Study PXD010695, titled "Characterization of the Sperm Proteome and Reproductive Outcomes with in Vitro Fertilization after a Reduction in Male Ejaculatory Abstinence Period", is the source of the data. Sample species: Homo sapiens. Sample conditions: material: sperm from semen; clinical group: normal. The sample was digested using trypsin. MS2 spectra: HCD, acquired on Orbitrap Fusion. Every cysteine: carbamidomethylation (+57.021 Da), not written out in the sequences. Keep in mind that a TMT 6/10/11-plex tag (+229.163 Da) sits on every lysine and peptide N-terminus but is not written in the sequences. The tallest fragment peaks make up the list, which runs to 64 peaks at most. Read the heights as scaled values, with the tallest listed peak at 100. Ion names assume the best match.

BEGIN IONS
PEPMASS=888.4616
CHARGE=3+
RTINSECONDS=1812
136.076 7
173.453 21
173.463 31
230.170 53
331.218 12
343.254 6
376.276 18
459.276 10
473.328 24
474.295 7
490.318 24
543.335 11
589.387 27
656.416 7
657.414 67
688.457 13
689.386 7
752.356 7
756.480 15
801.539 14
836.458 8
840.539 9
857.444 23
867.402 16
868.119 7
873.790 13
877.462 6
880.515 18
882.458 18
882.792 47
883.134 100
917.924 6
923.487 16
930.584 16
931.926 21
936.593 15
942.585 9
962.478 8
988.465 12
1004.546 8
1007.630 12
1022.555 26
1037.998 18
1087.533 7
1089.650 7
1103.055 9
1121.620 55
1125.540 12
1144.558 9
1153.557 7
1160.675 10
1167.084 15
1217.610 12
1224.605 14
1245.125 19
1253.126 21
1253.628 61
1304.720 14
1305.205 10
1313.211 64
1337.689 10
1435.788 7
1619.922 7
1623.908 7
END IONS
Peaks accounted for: {"376.276": "y_1 +K", "490.318": "y_2 +N", "589.387": "y_3 +V", "688.457": "y_4 +V", "801.539": "y_5 +L", "930.584": "y_6 +E", "1103.055": "y_18 2+", "1167.084": "y_19 2+ +Q", "331.218": "b_1 +T", "459.276": "b_2 +Q", "962.478": "b_8", "1125.540": "b_9 +Y", "1224.605": "b_10 +V", "1337.689": "b_11 +L", "882.458": "prec-H2O 3+", "882.792": "prec-NH3 3+", "136.076": "imm(Y)", "230.170": "tag ion", "883.134": "prec-NH3 3+ isotope"}
Best candidate: TQGGSQSSYVLQTEELVVNK with a calcium ion in place of two protons (+37.947 Da); the site is not settled (prob. 0.90)
Organism: Homo sapiens; Neutral mass: 2662.363 Da